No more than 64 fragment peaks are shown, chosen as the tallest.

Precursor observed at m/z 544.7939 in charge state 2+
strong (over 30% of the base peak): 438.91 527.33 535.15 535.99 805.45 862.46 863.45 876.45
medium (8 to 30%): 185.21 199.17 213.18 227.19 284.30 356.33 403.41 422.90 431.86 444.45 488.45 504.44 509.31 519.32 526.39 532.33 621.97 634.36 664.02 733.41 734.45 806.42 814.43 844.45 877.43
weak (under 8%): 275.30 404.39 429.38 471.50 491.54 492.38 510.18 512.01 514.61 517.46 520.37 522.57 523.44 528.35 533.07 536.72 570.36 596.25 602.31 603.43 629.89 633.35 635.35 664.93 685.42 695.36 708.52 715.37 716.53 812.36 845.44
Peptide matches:
#1 LIEVDDEKK	0.99
Modifications: none
Molecular formula: C47H81N11O18
Explained intensity: 44%
Cleavages seen: 7 of 8
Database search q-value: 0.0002
Neutral mass: 1087.573 Da
Ions assigned: y2 at 275.30, y4 at 519.32, y5 at 634.36, y6 at 733.41, y7 at 862.46, y7^2+ at 431.86, y8^2+ at 488.45, b2 at 227.19, b3 at 356.33, b5 at 570.36, b6 at 685.42, b7 at 814.43, y6-H2O at 715.37, y7-H2O at 844.45, y7-H2O^2+ at 422.90, a2 at 199.17, parent-H2O^2+ at 535.99, y5 isotope at 635.35, y6 isotope at 734.45, y7 isotope at 863.45

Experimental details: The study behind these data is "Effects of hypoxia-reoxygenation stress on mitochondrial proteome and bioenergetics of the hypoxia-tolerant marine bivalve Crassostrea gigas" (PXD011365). The origin of the sample is Magallana gigas. Experimental condition: material: gill mitochondria; extract: phosphoprotein-enriched mitochondrial proteins. Enzyme used for proteolysis: trypsin. Expect fragment mass errors of up to 0.5 m/z.